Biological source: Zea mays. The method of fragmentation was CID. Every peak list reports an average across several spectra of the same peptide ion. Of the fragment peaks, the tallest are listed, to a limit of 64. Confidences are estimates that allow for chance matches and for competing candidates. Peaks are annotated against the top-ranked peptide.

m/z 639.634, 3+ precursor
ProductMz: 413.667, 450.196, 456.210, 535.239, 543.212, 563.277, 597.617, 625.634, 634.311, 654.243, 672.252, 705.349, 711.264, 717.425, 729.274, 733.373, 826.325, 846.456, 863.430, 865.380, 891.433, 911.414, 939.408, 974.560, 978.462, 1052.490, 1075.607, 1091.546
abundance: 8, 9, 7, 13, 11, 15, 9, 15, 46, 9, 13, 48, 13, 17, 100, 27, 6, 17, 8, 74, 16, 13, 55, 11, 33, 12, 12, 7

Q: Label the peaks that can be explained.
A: 413.67 = b7^2, 450.20 = y4, 543.21 = b4, 563.28 = y5, 634.31 = y6, 654.24 = b5-H2O, 672.25 = b5, 705.35 = y7, 711.26 = b6-H2O, 729.27 = b6, 826.33 = b7, 865.38 = y8, 911.41 = a8, 939.41 = b8, 978.46 = y9, 1052.49 = b9, 1091.55 = y10

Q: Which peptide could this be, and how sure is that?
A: HFEEEGPILC[+57.0215]AALDGMK (near certain, 99%)

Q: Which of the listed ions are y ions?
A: y4, y5, y6, y7, y8, y9 and y10.

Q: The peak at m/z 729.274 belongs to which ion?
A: It is b6 at m/z 729.274: the first 6 residues (HFEEEG), charge 1+.

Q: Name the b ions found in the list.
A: b4, b5, b6, b7, b8 and b9.